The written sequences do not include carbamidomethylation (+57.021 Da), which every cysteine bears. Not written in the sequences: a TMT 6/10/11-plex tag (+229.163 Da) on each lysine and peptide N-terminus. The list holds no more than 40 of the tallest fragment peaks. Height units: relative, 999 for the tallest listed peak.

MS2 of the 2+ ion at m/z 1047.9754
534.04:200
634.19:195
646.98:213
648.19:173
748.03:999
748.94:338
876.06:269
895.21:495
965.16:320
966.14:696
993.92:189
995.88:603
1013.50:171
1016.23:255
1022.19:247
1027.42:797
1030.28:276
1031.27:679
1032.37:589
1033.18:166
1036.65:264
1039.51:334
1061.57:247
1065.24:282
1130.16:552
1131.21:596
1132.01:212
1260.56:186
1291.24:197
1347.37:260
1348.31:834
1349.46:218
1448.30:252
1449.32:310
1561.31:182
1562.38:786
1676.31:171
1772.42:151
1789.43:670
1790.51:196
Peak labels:
534.04: y4
646.98: y5
965.16: y8
1347.37: y12
634.19: b4
748.03: b5
1031.27: b8
1130.16: b9
1448.30: b12
1561.31: b13
748.94: b5 iso1
Best match: GEMSNPGEVCSALNLCQ [0.50]

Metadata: The sample was obtained from Mus musculus. Protease for the digest: trypsin. Precursors were fragmented using CID. Fragment m/z values are accurate only to about 0.5.